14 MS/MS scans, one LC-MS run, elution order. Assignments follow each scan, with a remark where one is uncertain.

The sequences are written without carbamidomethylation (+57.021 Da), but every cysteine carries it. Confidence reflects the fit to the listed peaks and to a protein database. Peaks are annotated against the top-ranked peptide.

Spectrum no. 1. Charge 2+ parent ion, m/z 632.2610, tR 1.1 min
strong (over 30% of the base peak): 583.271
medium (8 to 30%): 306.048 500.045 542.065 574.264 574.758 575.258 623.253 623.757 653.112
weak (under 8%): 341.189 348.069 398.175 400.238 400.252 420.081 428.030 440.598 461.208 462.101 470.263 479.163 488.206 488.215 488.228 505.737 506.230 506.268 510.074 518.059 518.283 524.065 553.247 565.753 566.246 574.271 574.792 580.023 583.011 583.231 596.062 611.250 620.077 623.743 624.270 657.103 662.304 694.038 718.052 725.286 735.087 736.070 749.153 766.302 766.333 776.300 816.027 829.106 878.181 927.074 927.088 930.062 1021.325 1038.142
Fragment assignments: 776.300 = y5 | 488.206 = b4 | 766.302 = b6 | 400.238 = y3-H3PO4 | 583.271 = p-H3PO4^2+ | 623.253 = p-H2O^2+ | 623.743 = p-NH3^2+ | 623.757 = p-H2O^2+ iso1
Top candidate: ERSDYDRS[Phospho]R
Confidence: moderate, 80%
Other candidates: ERSDY[Phospho]DRSR (very low, 10%)

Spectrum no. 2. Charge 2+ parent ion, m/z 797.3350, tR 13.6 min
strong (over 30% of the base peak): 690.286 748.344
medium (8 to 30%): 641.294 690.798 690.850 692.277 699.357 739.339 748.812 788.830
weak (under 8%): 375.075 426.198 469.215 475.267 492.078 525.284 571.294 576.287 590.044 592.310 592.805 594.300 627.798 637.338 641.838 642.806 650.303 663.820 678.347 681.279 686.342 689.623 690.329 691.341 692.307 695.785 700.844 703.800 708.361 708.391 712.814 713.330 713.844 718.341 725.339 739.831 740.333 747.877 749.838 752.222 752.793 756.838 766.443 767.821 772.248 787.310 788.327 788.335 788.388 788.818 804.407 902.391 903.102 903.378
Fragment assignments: 902.391 = y7 | 690.286 = y11^2+ | 525.284 = b5 | 692.277 = b6 | 641.294 = y11-H3PO4^2+ | 681.279 = y11-H2O^2+ | 594.300 = b6-H3PO4 | 748.344 = p-H3PO4^2+ | 788.327 = p-H2O^2+ | 788.818 = p-NH3^2+
Top candidate: VDGPRS[Phospho]PSY[Phospho]GRSR
Confidence: very low, 35%
Other candidates: VDGPRS[Phospho]PS[Phospho]YGRSR (very low, 25%); VDGPRS[Phospho]PSYGRS[Phospho]R (very low, 25%)

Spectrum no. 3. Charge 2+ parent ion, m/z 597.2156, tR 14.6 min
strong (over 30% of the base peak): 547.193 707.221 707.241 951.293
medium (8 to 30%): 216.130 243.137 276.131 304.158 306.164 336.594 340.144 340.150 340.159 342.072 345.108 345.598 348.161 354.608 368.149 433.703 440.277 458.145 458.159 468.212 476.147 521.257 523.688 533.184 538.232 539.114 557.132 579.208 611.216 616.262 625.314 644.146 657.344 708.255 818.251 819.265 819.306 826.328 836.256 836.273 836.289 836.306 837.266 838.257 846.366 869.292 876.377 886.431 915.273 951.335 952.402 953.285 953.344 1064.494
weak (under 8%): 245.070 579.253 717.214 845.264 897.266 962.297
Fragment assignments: 304.158 = y2 | 547.193 = y3 | 707.221 = y4 | 836.256 = y5 | 951.293 = y6 | 476.147 = y6^2+ | 243.137 = b2 | 345.108 = y4-H2O^2+ | 345.598 = y4-NH3^2+ | 818.251 = y5-H2O | 523.688 = y7-H2O^2+ | 340.150 = b3-H2O
Top candidate: ELDECY[Phospho]ER
Confidence: very high, 99%
Modifications: phosphorylation on Y6
Chemical formula: C45H69N12O22PS
Calculated monoisotopic mass: 1192.4108 Da
Matched intensity: 38%
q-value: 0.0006

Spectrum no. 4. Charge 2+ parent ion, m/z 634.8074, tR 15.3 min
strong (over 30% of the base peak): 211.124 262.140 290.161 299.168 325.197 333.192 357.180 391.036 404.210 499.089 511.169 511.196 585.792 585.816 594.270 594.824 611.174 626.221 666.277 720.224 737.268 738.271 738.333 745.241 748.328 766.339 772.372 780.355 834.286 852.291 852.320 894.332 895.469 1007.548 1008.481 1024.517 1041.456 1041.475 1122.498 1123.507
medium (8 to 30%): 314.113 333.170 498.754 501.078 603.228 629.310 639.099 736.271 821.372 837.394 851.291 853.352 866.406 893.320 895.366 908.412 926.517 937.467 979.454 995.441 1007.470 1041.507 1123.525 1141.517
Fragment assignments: 262.140 = y2 | 404.210 = y4 | 1041.475 = y9 | 325.197 = b3 | 766.339 = b6 | 1007.470 = b9 | 1122.498 = b10 | 748.328 = b6-H2O | 738.333 = a6 | 585.816 = p-H3PO4^2+
Top candidate: ARPPY[Phospho]TVAADK
Confidence: moderate, 80%
Other candidates: ARPPYT[Phospho]VAADK (very low, 15%)

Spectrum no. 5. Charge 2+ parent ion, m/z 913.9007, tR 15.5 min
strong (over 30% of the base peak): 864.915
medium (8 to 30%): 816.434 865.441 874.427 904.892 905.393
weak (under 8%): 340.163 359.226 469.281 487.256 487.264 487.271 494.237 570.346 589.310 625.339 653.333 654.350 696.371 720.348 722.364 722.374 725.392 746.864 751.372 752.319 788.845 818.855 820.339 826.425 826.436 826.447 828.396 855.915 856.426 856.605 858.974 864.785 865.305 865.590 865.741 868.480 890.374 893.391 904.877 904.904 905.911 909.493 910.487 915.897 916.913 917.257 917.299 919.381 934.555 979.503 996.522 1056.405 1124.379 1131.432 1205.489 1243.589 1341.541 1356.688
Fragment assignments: 487.264 = y5 | 1131.432 = y10 | 340.163 = b3 | 625.339 = b6 | 696.371 = b7 | 909.493 = b9 | 653.333 = y7-H3PO4 | 820.339 = y8-H3PO4 | 1056.405 = y9-H2O | 494.237 = b5-H2O | 864.915 = p-H3PO4^2+ | 904.892 = p-H2O^2+ | 905.393 = p-NH3^2+
Top candidate: THTTALAGRS[Phospho]PS[Phospho]PASGR
Confidence: moderate, 75%
Other candidates: THTTALAGRSPS[Phospho]PAS[Phospho]GR (very low, 10%)

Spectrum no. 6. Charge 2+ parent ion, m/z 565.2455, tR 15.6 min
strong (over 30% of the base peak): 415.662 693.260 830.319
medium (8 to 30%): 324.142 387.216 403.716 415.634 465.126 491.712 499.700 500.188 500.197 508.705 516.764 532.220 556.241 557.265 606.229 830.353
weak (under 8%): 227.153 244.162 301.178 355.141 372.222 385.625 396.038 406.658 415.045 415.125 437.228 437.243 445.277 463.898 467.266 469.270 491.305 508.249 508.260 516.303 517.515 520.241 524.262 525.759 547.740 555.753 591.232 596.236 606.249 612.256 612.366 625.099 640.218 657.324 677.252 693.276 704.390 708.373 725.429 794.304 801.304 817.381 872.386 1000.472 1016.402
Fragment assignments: 606.229 = y4 | 693.260 = y5 | 830.319 = y6 | 415.662 = y6^2+ | 1016.402 = y7 | 508.705 = y7^2+ | 437.228 = b3 | 524.262 = b4 | 406.658 = y6-H2O^2+ | 499.700 = y7-H2O^2+ | 500.188 = y7-NH3^2+ | 556.241 = p-H2O^2+
Top candidate: IWHSSTY[Phospho]R
Confidence: very high, 99%
Modifications: phosphorylation on Y7
Chemical formula: C48H69N14O16P
Calculated monoisotopic mass: 1128.4754 Da
Matched intensity: 50%

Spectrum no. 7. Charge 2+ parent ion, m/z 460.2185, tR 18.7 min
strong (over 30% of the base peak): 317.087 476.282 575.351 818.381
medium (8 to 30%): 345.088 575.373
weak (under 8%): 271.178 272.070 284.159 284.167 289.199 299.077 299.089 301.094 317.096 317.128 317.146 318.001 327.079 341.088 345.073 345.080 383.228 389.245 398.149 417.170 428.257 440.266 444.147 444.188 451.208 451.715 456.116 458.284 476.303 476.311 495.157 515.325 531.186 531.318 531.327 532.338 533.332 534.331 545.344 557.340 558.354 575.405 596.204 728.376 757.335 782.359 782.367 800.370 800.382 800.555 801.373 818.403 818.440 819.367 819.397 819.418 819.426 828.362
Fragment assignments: 389.245 = y3 | 476.282 = y4 | 575.351 = y5 | 818.381 = y6 | 345.088 = b2 | 444.147 = b3 | 531.186 = b4 | 271.178 = y2-NH3 | 557.340 = y5-H2O | 800.370 = y6-H2O | 327.079 = b2-H2O | 317.087 = a2 | 451.208 = p-H2O^2+
Top candidate: TY[Phospho]VSTIR
Confidence: very high, 98%
Modifications: phosphorylation on Y2
Chemical formula: C37H63N10O15P
Calculated monoisotopic mass: 918.4212 Da
Matched intensity: 64%
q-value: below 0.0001

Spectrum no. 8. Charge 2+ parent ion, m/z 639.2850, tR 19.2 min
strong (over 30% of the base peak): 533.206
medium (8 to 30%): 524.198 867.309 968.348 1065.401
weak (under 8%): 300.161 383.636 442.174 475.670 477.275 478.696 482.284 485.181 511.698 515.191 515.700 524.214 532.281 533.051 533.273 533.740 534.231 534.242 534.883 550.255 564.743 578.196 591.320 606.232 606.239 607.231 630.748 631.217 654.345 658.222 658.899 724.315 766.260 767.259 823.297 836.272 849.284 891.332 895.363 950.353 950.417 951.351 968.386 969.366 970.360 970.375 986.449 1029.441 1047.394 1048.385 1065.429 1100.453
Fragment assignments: 606.232 = y4 | 766.260 = y5 | 383.636 = y5^2+ | 867.309 = y6 | 968.348 = y7 | 1065.401 = y8 | 533.206 = y8^2+ | 849.284 = y6-H2O | 950.353 = y7-H2O | 475.670 = y7-H2O^2+ | 1047.394 = y8-H2O | 1048.385 = y8-NH3 | 524.198 = y8-H2O^2+ | 951.351 = y7-H2O iso1
Top candidate: VIPTTCTY[Phospho]SR
Confidence: very high, 99%
Modifications: phosphorylation on Y8
Chemical formula: C51H85N14O20PS
Calculated monoisotopic mass: 1276.5523 Da
Matched intensity: 63%

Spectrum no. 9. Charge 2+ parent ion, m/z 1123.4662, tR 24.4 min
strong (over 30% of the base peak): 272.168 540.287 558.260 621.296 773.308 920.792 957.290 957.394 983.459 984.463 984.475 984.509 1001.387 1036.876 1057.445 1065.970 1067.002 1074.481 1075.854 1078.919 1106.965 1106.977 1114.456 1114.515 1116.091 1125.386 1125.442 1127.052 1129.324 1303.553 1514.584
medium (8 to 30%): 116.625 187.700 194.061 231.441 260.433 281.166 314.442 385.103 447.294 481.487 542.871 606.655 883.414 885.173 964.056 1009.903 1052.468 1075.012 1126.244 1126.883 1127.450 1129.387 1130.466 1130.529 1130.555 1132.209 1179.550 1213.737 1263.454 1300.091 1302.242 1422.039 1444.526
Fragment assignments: 272.168 = y2 | 540.287 = y5 | 983.459 = y9 | 1130.529 = y10 | 1009.903 = y17^2+ | 558.260 = b5 | 1263.454 = b10 | 957.394 = y16-H2O^2+ | 1001.387 = y17-NH3^2+ | 1074.481 = p-H3PO4^2+ | 1114.456 = p-H2O^2+ | 984.463 = y9 iso1
Top candidate: LNSQDSY[Phospho]NNFTNNNPGNPR
Confidence: moderate, 80%
Other candidates: LNSQDS[Phospho]YNNFTNNNPGNPR (very low, 10%)

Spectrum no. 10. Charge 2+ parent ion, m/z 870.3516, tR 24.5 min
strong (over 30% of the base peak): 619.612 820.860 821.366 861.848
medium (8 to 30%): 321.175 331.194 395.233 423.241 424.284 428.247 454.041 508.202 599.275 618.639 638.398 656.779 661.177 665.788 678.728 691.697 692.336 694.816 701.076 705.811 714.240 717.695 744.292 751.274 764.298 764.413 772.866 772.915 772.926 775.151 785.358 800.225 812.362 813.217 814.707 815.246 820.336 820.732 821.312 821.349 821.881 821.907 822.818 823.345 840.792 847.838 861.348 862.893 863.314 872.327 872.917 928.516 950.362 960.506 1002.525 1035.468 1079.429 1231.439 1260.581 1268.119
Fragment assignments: 321.175 = y3 | 785.358 = y7 | 423.241 = b4 | 821.366 = p-H3PO4^2+ | 861.348 = p-H2O^2+ | 861.848 = p-NH3^2+
Top candidate: TIAHS[Phospho]PTS[Phospho]FTESSSK
Confidence: very low, 25%
Other candidates: TIAHS[Phospho]PT[Phospho]SFTESSSK (very low, 10%); TIAHS[Phospho]PTSFTES[Phospho]SSK (very low, 5%)

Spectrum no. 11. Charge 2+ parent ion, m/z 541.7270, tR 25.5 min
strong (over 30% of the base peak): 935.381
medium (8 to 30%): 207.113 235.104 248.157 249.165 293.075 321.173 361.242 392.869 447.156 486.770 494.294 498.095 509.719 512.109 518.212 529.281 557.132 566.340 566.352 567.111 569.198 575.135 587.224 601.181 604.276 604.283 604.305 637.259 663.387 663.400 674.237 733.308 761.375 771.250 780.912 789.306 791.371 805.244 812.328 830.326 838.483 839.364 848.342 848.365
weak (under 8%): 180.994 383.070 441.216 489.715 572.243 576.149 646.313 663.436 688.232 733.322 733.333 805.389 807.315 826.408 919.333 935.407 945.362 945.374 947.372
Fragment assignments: 248.157 = y2 | 361.242 = y3 | 604.276 = y4 | 733.322 = y5 | 848.342 = y6 | 935.381 = y7 | 235.104 = b2 | 830.326 = y6-H2O | 207.113 = a2 | 575.135 = int SDEY[Phospho]
Top candidate: FSDEY[Phospho]LTK
Confidence: very high, 99%
Modifications: phosphorylation on Y5
Chemical formula: C46H68N9O19P
Calculated monoisotopic mass: 1081.4369 Da
Matched intensity: 29%
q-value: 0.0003

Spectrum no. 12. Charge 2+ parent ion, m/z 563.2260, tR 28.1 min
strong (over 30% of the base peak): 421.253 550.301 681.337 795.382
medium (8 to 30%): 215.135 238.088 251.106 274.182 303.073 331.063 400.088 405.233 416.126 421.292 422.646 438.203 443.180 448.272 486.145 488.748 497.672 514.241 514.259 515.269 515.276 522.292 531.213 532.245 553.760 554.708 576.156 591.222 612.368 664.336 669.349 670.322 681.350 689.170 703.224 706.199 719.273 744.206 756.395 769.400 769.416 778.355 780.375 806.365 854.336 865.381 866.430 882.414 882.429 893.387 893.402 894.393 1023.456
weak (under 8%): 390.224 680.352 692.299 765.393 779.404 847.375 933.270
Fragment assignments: 274.182 = y2 | 421.253 = y3 | 550.301 = y4 | 681.337 = y5 | 795.382 = y6 | 882.414 = y7 | 331.063 = b2 | 576.156 = b4 | 778.355 = y6-NH3 | 865.381 = y7-NH3 | 303.073 = a2 | 514.241 = p-H3PO4^2+ | 554.708 = p-NH3^2+
Top candidate: Y[Phospho]SNMEFVR
Confidence: very high, 99%
Modifications: phosphorylation on Y1
Chemical formula: C46H69N12O17PS
Calculated monoisotopic mass: 1124.4362 Da
Matched intensity: 40%
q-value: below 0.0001

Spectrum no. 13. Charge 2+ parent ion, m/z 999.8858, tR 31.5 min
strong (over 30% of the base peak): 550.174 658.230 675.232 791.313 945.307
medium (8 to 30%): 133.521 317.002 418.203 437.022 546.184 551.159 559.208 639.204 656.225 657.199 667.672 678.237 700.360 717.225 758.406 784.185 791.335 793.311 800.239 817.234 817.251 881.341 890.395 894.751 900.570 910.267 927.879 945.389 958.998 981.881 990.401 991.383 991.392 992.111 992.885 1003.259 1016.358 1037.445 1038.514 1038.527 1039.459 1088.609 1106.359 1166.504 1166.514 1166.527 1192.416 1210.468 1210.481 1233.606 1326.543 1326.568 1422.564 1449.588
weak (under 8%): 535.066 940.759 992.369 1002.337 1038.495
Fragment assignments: 550.174 = y3 | 678.237 = y4 | 791.313 = y5 | 890.395 = y6 | 1037.445 = y7 | 559.208 = b5 | 1449.588 = b13 | 1422.564 = y11-H2O | 656.225 = b6-H2O | 657.199 = b6-NH3 | 817.234 = b7-NH3 | 945.307 = b9-NH3 | 991.383 = p-NH3^2+
Top candidate: QNNDSDCGAFVLQY[Phospho]CK
Confidence: high, 90%
Modifications: phosphorylation on Y14
Chemical formula: C79H120N23O32PS2
Calculated monoisotopic mass: 1997.7649 Da
Matched intensity: 29%
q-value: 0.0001

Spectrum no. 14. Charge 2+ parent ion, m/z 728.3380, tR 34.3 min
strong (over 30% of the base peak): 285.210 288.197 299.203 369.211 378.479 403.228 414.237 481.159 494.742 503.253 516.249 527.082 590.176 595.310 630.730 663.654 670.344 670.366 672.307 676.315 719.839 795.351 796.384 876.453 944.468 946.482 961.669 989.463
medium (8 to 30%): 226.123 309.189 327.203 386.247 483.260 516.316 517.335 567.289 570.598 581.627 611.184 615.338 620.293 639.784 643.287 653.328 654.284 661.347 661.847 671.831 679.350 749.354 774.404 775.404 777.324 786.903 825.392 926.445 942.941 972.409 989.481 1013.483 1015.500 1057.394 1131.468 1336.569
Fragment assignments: 403.228 = y3 | 516.316 = y4 | 774.404 = y6 | 643.287 = y11^2+ | 327.203 = b4 | 414.237 = b5 | 944.468 = y8-H3PO4 | 516.249 = y9-H3PO4^2+ | 309.189 = b4-H2O | 483.260 = b6-H3PO4 | 679.350 = p-H3PO4^2+ | 719.839 = p-NH3^2+
Top candidate: LGGVSS[Phospho]TEELDIR
Confidence: moderate, 70%
Other candidates: LGGVSST[Phospho]EELDIR (very low, 25%)

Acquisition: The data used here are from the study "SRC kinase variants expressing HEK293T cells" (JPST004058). The sample derives from Homo sapiens. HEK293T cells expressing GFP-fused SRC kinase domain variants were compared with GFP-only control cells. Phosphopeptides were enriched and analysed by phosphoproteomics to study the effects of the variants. Digestion protease: trypsin.